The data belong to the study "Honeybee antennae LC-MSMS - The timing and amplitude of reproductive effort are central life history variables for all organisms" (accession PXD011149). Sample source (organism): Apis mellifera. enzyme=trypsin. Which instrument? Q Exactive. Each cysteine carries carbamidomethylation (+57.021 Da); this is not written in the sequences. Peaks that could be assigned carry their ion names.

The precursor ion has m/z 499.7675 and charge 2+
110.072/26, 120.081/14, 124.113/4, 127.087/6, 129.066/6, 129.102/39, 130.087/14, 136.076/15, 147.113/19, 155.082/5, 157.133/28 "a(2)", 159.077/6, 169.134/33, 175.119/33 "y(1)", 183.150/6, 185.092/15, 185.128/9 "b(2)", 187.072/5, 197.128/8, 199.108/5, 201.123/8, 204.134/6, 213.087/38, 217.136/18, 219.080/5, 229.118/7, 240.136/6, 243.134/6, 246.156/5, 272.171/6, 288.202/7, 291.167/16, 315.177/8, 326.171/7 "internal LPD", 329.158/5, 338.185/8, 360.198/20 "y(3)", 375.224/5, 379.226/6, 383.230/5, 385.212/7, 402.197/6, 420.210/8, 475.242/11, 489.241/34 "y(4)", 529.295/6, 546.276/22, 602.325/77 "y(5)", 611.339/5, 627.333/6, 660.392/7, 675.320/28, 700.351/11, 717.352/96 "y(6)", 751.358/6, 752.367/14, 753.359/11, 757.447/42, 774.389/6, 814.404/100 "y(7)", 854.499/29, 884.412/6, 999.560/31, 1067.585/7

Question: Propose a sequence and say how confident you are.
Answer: ALPDIEQGR
Posterior probability: 99%
Likely co-fragmented peptide: SGPPTALLDK (2+), giving y(1) (147.113), y(3) (375.224), y(6) (660.392), y(7) (757.447), y(8) (854.499)